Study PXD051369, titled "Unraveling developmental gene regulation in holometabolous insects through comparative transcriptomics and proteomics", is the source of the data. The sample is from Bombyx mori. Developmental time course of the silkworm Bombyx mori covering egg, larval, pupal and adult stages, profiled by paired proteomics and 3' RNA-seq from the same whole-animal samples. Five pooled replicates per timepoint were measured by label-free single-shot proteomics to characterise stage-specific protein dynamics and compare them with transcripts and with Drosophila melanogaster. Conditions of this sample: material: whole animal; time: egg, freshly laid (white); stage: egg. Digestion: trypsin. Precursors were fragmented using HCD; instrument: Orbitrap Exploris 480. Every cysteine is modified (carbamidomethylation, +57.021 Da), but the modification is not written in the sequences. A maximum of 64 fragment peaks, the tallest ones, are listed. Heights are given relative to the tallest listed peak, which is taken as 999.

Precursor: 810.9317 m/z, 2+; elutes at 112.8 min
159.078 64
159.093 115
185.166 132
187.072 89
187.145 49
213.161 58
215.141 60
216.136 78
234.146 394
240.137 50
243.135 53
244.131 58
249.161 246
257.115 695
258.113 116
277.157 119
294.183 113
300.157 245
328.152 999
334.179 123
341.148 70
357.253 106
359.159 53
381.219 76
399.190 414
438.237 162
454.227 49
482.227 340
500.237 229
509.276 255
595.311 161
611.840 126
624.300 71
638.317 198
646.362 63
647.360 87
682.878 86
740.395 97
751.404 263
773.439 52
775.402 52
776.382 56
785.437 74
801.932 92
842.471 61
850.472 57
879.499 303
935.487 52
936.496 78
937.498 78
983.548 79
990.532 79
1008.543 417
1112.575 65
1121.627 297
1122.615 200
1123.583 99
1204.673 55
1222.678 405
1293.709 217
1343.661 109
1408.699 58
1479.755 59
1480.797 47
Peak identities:
234.146	y2 +SK
381.219	y3 +F
438.237	y4 +G
509.276	y5 +A
638.317	y6 +E
751.404	y7 +L
879.499	y8 +K
1008.543	y9 +E
1121.627	y10 +L
1222.678	y11 +T
611.840	y11²⁺
1293.709	y12 +A
647.360	y12²⁺
682.878	y13²⁺ +A
740.395	y14²⁺ +D
257.115	b2 +[Acetyl]-VD
328.152	b3 +A
399.190	b4 +A
500.237	b5 +T
983.548	b9
216.136	y2-H2O
990.532	y9-H2O
1204.673	y11-H2O
482.227	b5-H2O
595.311	b6-H2O
300.157	a3
801.932	precursor-H2O²⁺
159.078	int(DA-CO)
187.072	int(DA)
187.145	int(TL-CO)
215.141	int(TL)
243.135	int(LE)
244.131	int(AAT)
359.159	int(DAAT)
ID: [Acetyl]-VDAATLEKLEAGFSK
Assignment confidence: very high, 99%
Elemental formula: C72H117N17O25
Share of listed intensity explained: 73%
Bond coverage: 13 of 14
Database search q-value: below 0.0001
Order not shown by the fragments: S14-K15